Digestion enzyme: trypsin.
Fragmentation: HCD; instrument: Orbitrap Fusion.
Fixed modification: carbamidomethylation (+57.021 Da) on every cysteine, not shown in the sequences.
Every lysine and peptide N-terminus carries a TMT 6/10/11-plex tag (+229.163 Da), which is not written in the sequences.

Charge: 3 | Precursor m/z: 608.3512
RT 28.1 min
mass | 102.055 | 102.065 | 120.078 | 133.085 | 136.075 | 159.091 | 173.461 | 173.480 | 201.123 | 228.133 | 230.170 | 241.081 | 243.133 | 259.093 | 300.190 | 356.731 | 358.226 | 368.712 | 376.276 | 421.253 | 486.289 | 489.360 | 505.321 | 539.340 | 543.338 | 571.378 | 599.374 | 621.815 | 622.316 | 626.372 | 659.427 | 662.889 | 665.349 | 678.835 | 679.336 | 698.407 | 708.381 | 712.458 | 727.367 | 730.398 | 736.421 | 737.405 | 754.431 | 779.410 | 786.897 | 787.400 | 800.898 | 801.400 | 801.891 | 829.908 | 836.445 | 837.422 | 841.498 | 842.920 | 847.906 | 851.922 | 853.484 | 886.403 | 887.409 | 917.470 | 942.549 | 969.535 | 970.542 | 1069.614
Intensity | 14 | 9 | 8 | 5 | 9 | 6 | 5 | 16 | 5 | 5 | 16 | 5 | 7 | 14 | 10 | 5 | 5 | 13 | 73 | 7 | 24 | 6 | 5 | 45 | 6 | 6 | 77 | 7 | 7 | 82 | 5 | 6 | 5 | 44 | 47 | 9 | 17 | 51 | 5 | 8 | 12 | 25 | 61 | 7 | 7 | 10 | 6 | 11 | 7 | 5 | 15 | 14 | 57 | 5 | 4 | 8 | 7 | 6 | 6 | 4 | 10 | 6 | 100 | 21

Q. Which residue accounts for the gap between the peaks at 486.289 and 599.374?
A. For a gap of 113.085, the match is leucine or isoleucine (L/I), with residue mass 113.084.

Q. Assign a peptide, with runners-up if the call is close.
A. QQLLEEVQSYK (confidence 99%)

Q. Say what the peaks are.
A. immonium E (102.055); immonium Y (136.075); internal VQ (228.133); cleaved tag (230.170); internal EE-H2O (241.081); internal LE (243.133); internal EE (259.093); b1 (358.226); y4-H2O^2 (368.712); y1 (376.276); b2 (486.289); y2 (539.340); a3 (571.378); b3 (599.374); y3 (626.372); b4 (712.458); y4-H2O (736.421); y4-NH3 (737.405); y4 (754.431); b5 (841.498); a6 (942.549); b6 (970.542); b7 (1069.614)

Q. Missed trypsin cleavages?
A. Missed sites: 0.

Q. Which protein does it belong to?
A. Dynein gamma chain, flagellar outer arm (ODA2, Q39575), residues 3589 to 3599; the same sequence is also encoded elsewhere (other genes: 1).

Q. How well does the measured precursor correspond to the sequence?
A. Theoretical m/z 608.3487; mass error +4.1 ppm.

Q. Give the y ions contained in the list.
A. y1, y2, y3 and y4.